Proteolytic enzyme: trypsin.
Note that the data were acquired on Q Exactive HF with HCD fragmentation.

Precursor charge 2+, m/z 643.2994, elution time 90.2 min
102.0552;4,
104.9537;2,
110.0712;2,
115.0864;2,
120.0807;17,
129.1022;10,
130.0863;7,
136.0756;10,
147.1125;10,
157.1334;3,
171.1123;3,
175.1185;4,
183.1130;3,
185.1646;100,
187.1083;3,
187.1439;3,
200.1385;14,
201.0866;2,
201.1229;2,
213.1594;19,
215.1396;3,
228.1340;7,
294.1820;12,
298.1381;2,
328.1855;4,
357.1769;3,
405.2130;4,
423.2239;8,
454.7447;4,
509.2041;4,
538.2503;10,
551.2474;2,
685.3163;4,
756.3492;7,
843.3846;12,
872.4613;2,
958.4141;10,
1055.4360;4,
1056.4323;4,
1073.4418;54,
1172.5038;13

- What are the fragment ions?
  147.1125 y(1) | 294.1820 y(2) | 423.2239 y(3) | 538.2503 y(4) | 685.3163 y(5) | 756.3492 y(6) | 843.3846 y(7) | 958.4141 y(8) | 1073.4418 y(9) | 1172.5038 y(10) | 213.1594 b(2) | 328.1855 b(3) | 129.1022 y(1)-H2O | 130.0863 y(1)-NH3 | 405.2130 y(3)-H2O | 1055.4360 y(9)-H2O | 185.1646 a(2) | 102.0552 imm. E | 120.0807 imm. F | 1056.4323 y(9)-H2O+i

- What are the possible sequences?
  IVDDSAFDEFK [99%]